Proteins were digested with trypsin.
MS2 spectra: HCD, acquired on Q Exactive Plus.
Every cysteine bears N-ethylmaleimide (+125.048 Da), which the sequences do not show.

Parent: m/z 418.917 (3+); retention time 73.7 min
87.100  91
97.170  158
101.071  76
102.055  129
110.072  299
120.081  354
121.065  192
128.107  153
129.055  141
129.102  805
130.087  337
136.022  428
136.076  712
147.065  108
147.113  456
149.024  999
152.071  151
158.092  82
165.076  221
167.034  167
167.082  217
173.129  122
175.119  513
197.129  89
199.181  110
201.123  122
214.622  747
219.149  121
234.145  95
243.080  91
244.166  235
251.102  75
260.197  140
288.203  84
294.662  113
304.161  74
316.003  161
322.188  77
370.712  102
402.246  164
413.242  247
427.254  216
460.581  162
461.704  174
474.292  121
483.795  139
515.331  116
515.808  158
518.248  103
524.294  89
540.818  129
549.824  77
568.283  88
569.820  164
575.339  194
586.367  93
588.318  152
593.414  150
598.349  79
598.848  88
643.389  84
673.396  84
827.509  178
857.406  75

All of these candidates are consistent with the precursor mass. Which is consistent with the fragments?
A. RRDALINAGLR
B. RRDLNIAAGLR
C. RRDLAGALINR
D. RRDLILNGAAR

Candidate C: RRDLAGALINR. Count the b and y ions that match: 7 for A, 6 for B, 12 for C and 5 for D.

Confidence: 99%
Assignments: 158.092 [y(1)-NH3] | 175.119 [y(1)] | 214.622 [b(3) 2+] | 370.712 [b(7) 2+] | 402.246 [y(3)] | 413.242 [parent-NH3 3+] | 427.254 [b(8) 2+] | 483.795 [b(9) 2+] | 515.331 [y(4)] | 524.294 [b(4)-NH3] | 540.818 [b(10) 2+] | 549.824 [y(10) 2+] | 586.367 [y(5)] | 643.389 [y(6)] | 827.509 [y(8)]